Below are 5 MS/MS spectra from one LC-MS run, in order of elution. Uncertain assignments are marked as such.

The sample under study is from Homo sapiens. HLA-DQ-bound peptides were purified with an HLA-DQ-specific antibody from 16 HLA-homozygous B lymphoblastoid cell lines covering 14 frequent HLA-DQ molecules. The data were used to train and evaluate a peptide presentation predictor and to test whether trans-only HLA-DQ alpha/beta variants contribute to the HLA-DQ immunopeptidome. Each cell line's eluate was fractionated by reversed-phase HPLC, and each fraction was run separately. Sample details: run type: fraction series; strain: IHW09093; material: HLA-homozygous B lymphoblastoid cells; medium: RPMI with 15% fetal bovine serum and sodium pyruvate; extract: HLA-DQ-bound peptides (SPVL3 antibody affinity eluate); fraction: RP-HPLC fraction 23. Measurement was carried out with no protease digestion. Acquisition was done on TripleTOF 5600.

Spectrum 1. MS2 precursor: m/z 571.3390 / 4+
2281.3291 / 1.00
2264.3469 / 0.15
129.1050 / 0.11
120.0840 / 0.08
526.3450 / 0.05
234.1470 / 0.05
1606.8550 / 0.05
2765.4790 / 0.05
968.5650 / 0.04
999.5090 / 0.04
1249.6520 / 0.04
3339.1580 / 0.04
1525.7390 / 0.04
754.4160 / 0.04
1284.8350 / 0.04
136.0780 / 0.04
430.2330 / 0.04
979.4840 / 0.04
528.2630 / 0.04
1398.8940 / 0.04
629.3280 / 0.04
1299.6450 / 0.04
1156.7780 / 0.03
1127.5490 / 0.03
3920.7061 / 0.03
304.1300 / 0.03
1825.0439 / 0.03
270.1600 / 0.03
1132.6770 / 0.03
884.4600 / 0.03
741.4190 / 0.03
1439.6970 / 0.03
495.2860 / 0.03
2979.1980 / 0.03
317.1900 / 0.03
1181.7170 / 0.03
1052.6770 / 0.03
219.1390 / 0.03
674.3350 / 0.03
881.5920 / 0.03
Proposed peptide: NQRLKDENGALIRVISKLSK 90%
Chemical formula: C98H176N32O30
Theoretical neutral mass: 2281.3230 Da
Error: +1.7 ppm
Cleavages seen: 6 of 19
Peak annotations: {"234.15": "y2+", "528.26": "b9++", "884.46": "b7+", "968.57": "b17++", "1156.78": "y10+", "1284.84": "y12+", "1398.89": "y13+"}

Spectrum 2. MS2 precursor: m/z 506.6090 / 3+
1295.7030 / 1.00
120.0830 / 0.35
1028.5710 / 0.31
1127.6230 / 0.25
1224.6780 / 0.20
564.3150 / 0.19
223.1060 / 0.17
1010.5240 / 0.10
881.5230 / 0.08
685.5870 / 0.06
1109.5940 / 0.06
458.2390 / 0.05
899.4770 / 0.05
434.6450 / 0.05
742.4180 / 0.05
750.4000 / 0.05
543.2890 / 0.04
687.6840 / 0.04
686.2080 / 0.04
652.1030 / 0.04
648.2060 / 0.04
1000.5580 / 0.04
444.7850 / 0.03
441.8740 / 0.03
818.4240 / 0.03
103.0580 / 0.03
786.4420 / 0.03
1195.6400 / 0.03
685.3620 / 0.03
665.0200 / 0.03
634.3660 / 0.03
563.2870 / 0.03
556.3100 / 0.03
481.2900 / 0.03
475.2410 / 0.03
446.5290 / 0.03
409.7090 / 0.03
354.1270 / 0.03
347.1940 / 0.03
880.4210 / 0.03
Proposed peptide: KLNLMAASAGVAPAGF 60%
Peak annotations: {"120.08": "immonium F", "223.11": "y2+", "564.32": "b12++", "742.42": "b7+", "1109.59": "b12-H2O+", "1127.62": "b12+", "1224.68": "b13+", "1295.70": "b14+"}

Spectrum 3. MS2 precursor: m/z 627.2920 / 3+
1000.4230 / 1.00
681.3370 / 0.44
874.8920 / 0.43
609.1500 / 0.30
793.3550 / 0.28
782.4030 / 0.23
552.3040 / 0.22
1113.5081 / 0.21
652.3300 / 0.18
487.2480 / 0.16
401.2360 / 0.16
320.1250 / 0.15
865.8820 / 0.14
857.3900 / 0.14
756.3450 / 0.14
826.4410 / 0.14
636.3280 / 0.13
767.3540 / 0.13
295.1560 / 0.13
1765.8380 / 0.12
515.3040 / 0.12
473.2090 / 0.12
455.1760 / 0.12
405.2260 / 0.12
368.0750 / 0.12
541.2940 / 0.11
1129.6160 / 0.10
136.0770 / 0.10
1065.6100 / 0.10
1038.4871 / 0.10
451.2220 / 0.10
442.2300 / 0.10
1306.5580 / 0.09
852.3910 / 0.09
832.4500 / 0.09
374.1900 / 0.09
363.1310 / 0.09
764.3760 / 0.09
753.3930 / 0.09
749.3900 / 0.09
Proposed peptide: TRFFETCDLDNDKYI 99%
Chemical formula: C83H122N20O28S
Theoretical neutral mass: 1878.8458 Da
Error: +4.4 ppm
Cleavages seen: 7 of 14
Peak annotations: {"136.08": "immonium Y", "405.23": "b3+", "652.33": "y5+", "681.34": "b5+", "764.38": "b6-H2O+", "767.35": "y6+", "793.36": "b13++", "865.88": "b14-H2O++", "874.89": "b14++", "1000.42": "b8+", "1113.51": "b9+"}

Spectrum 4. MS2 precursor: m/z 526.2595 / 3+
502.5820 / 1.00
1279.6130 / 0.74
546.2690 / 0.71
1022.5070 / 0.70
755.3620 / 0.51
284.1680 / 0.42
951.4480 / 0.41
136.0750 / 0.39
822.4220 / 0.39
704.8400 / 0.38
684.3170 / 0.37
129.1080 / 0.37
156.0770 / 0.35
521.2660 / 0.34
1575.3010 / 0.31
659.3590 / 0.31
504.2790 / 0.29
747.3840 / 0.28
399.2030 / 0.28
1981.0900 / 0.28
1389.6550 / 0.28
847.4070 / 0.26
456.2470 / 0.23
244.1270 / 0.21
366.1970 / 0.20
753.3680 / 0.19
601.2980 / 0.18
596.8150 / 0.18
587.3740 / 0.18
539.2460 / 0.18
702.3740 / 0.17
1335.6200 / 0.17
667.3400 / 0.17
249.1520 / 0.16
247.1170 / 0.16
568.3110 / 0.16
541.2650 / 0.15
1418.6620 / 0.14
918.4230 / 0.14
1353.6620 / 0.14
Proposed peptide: APESGLAEYLFDKH 99%
Chemical formula: C72H105N17O23
Theoretical neutral mass: 1575.7569 Da
Error: -0.2 ppm
Cleavages seen: 12 of 13
Peak annotations: {"136.08": "immonium Y", "156.08": "y1+", "284.17": "y2+", "399.20": "y3+", "502.58": "y13+++", "546.27": "y4+", "596.82": "y10++", "659.36": "y5+", "704.84": "y12++", "753.37": "y13++", "755.36": "b8+", "822.42": "y6+", "918.42": "b9+", "951.45": "y7+", "1022.51": "y8+", "1279.61": "y11+"}

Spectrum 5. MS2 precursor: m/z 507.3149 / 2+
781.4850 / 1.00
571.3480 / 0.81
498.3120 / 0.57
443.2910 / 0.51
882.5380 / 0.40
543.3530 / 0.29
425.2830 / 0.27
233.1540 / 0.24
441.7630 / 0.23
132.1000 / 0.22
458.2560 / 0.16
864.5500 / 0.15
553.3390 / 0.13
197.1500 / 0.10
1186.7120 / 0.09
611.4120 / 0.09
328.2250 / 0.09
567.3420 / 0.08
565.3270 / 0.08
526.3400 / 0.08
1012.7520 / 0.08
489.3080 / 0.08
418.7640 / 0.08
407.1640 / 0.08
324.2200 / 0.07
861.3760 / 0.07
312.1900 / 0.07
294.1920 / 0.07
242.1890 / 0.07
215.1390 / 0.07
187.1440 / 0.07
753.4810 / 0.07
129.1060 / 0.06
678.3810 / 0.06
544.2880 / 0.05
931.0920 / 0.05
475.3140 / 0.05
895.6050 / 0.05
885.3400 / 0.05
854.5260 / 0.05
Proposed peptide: KLSEIPLTL 90%
Chemical formula: C47H84N10O14
Theoretical neutral mass: 1012.6168 Da
Error: -1.6 ppm
Cleavages seen: 5 of 8
Peak annotations: {"132.10": "y1+", "215.14": "y2-H2O+", "233.15": "y2+", "242.19": "b2+", "312.19": "b3-NH3+", "328.23": "y3-H2O+", "425.28": "y4-H2O+", "441.76": "b8++", "443.29": "y4+", "458.26": "b4+", "498.31": "p-H2O++", "543.35": "a5+", "553.34": "b5-H2O+", "571.35": "b5+", "781.49": "b7+", "882.54": "b8+"}